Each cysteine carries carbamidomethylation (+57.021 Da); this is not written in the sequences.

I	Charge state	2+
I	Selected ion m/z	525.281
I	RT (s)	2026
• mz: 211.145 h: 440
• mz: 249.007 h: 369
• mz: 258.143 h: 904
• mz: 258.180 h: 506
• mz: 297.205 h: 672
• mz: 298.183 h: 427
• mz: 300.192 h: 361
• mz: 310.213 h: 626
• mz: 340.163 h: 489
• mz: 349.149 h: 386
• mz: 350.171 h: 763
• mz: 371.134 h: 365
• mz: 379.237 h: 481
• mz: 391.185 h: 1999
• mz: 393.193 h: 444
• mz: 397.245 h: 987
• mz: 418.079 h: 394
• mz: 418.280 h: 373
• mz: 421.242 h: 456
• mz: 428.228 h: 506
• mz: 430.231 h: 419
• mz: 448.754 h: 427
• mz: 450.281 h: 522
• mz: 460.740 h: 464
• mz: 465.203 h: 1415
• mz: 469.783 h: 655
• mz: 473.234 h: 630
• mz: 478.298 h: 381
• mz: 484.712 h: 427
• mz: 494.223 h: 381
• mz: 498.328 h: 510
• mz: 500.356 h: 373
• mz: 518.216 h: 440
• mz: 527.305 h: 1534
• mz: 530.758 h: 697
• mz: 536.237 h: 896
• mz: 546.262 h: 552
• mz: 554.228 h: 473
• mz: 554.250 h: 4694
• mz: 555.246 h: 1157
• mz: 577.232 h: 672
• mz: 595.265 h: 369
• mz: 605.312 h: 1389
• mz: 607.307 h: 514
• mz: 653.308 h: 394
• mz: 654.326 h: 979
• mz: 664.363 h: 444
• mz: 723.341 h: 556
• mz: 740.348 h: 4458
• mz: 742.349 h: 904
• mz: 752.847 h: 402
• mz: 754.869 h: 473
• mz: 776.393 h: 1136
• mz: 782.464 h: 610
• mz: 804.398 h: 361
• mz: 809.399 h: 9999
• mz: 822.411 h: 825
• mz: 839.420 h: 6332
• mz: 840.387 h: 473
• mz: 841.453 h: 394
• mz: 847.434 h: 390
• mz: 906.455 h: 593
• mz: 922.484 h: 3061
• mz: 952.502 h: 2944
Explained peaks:
m/z 391.185: y3
m/z 554.250: y4
m/z 653.308: y5
m/z 740.348: y6
m/z 839.420: y7
m/z 952.502: y8
m/z 211.145: b2
m/z 310.213: b3
m/z 397.245: b4
m/z 258.143: y2-H2O
m/z 536.237: y4-H2O
m/z 379.237: b4-H2O
m/z 478.298: b5-H2O
m/z 300.192: internal LVS
m/z 350.171: internal SVY
m/z 465.203: internal SVYD
Top hit: PLVSVYDEK, probability 0.99
Modified residues: none; Theoretical neutral mass: 1048.5441 Da; Matched intensity: 41%; Precursor neutral mass: 1048.547 Da; Order not fixed by the main ion series: D7-K9

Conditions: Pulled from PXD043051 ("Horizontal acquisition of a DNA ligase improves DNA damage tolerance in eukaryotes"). organism=Adineta vaga. Cleaved with trypsin. Tandem mass spectra were obtained on timsTOF Pro.